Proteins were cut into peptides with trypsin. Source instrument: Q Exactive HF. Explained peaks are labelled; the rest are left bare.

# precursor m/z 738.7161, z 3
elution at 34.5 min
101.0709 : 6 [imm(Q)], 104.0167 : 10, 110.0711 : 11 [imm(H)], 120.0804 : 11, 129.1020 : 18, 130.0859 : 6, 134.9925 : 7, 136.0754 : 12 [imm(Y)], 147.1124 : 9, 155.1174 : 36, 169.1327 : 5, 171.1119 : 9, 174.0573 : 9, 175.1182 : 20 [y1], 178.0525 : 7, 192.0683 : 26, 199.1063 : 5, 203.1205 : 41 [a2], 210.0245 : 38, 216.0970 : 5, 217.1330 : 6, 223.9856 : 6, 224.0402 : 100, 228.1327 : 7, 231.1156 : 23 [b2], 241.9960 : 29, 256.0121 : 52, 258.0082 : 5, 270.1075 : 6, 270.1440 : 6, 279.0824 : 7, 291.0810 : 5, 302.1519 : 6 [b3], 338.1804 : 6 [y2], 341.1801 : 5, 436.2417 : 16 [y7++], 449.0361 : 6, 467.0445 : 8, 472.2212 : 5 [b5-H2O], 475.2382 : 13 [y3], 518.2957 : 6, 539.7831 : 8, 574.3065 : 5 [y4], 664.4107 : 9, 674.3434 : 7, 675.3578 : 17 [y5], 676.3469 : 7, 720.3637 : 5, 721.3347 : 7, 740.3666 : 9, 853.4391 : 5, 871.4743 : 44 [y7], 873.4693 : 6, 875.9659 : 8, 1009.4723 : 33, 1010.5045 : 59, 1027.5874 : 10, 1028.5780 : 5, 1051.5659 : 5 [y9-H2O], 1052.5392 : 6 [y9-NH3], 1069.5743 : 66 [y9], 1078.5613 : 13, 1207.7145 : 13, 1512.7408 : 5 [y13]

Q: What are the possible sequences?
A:
1. VMATSVLNNSQPTPVTVHYR - 0.99

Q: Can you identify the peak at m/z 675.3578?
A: The peak at m/z 675.3578 belongs to y5, i.e. the last 5 residues (TVHYR), charge 1+.

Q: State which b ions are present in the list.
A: b2 and b3.